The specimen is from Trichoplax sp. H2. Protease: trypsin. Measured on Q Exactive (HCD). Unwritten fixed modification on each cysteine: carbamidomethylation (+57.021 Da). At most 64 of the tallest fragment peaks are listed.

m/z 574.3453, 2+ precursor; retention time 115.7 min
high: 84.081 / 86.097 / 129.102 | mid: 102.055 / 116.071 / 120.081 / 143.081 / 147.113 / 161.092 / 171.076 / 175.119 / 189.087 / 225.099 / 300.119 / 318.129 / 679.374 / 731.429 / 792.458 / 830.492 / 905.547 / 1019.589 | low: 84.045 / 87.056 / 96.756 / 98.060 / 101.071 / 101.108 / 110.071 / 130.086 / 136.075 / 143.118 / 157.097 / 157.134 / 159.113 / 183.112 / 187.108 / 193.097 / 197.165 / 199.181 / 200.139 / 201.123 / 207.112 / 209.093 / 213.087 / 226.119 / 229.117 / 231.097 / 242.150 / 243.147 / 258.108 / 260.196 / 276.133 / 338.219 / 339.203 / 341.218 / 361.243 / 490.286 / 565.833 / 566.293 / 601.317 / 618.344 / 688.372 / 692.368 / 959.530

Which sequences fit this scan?
KNLILVYER
Match probability: 99%

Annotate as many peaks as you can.
84.045 -> immonium E-18, 84.081 -> immonium K-17, 86.097 -> immonium L/I, 87.056 -> immonium N, 101.108 -> a1, 102.055 -> immonium E, 136.075 -> immonium Y, 175.119 -> y1, 226.119 -> b2-17, 243.147 -> b2, 338.219 -> b3-18, 339.203 -> b3-17, 341.218 -> int. NLI, 565.833 -> p-17^2, 566.293 -> y4, 679.374 -> y5, 792.458 -> y6, 905.547 -> y7, 1019.589 -> y8

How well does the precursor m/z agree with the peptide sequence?
The expected m/z is 574.3453, making the error 0.0 ppm.